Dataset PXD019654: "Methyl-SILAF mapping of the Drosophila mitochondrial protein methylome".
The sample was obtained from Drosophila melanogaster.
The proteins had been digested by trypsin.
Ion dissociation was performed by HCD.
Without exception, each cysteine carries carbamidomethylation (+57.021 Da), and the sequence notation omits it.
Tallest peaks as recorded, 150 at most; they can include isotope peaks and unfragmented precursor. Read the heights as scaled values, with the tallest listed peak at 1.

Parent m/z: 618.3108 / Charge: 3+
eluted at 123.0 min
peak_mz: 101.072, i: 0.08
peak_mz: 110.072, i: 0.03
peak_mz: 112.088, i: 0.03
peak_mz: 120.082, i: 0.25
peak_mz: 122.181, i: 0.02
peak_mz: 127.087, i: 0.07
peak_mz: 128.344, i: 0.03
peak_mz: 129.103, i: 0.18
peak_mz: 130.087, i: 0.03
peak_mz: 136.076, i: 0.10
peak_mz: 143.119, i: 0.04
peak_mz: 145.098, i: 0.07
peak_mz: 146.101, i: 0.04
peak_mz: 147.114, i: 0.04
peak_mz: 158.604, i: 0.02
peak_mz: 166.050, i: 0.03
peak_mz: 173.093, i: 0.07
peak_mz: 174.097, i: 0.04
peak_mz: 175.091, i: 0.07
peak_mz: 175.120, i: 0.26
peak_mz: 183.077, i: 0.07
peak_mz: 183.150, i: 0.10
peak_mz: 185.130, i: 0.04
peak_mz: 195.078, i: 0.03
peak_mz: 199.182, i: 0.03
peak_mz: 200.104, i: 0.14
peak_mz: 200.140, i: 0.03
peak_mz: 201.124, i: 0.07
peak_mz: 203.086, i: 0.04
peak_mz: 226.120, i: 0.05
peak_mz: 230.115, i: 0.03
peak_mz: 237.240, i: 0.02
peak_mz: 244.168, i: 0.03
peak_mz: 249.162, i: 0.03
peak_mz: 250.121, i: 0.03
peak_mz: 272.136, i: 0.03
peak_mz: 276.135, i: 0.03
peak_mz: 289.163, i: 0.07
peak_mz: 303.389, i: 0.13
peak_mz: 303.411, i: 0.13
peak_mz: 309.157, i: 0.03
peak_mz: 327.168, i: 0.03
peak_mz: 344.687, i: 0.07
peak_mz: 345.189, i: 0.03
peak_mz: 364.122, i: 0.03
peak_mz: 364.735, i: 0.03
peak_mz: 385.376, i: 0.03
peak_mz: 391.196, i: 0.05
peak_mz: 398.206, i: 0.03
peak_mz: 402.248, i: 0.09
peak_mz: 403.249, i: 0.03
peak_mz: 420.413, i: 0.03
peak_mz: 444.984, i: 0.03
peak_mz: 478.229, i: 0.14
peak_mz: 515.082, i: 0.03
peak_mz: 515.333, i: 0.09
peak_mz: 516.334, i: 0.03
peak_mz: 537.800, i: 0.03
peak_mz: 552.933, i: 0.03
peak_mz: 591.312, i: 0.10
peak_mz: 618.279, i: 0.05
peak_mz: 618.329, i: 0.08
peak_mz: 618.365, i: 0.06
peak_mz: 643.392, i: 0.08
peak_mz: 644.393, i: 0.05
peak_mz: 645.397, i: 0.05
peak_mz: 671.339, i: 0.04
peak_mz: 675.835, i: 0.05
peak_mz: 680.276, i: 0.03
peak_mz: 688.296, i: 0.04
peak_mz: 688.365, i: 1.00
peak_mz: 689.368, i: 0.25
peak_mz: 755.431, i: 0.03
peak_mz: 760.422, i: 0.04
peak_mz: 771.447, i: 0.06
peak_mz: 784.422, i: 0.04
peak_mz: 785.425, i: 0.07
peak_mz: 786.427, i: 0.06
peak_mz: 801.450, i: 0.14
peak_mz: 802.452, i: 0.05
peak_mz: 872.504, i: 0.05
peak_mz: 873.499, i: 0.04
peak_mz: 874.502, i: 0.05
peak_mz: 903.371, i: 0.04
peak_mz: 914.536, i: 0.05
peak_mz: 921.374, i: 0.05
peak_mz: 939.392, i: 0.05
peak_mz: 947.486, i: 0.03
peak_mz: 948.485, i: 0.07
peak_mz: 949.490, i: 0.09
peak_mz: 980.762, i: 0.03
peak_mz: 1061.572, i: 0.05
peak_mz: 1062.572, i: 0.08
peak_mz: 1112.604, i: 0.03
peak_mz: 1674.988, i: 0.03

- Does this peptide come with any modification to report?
  None.

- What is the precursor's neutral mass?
  Computed: 1851.911 Da. Method: (m/z − 1.00728) × 3.

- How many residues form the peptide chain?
  17 residues long.

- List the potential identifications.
    AMQDSFTSAIIPLSTDR, 99%

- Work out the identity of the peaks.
  y6 at 688.365, y1 at 175.120, y6 isotope at 689.368, imm. F at 120.082, y7 at 801.450, y4 at 478.229, y5 at 591.312, imm. Q at 101.072, y6++ at 344.687, internal LS at 201.124, a2 at 175.091, b9 at 939.392, b9-H2O at 921.374, y8 at 914.536, y7 isotope at 802.452, y3 at 391.196, y7-NH3 at 784.422, internal AI at 185.130, y6-NH3 at 671.339, b2 at 203.086, b6 at 680.276, y2-H2O at 272.136, y6++ isotope at 345.189, imm. R-NH3 at 112.088